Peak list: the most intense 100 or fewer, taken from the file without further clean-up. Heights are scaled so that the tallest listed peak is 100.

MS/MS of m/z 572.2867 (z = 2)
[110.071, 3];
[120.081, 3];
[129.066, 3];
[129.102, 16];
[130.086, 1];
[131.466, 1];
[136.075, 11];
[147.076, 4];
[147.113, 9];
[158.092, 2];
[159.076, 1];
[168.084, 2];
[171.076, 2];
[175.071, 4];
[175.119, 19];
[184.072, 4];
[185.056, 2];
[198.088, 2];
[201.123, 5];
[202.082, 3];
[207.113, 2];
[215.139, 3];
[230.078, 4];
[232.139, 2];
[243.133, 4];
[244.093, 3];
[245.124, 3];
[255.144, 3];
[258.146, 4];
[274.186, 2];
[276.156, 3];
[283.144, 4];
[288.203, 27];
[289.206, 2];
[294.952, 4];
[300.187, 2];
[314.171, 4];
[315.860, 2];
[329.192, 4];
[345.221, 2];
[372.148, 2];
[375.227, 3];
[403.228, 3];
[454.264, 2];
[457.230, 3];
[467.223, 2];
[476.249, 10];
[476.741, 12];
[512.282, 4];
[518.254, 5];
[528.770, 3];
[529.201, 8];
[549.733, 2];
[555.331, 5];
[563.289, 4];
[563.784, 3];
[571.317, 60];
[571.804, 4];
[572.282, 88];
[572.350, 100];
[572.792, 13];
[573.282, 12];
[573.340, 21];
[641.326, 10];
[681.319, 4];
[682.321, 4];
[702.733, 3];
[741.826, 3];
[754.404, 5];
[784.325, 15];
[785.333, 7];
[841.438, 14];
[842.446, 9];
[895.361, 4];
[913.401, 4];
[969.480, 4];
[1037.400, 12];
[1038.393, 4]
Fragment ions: 147.113 y1; 276.156 y2; 375.227 y3; 512.282 y4; 641.326 y5; 754.404 y6; 841.438 y7; 528.770 y9^2+; 175.071 b2; 129.102 y1-H2O; 130.086 y1-NH3; 258.146 y2-H2O; 476.249 y8-H2O^2+; 476.741 y8-NH3^2+; 372.148 b4-H2O; 147.076 a2; 563.289 p-H2O^2+; 572.282 p^2+; 467.223 SLEH internal; 110.071 imm H; 842.446 y7 M+1
Interpretation: SSQSLEHVEK
ID confidence: 99%
Other possibilities: none found
Precursor mass error: +1.8 ppm
Share of listed intensity explained: 32%
Source protein: DNA excision repair protein ERCC-6-like (ERCC6L, Q2NKX8)
Location: 968-977
Species: Homo sapiens
Measured neutral mass: 1142.559 Da

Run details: Source organism: Homo sapiens. The data were collected using HCD fragmentation.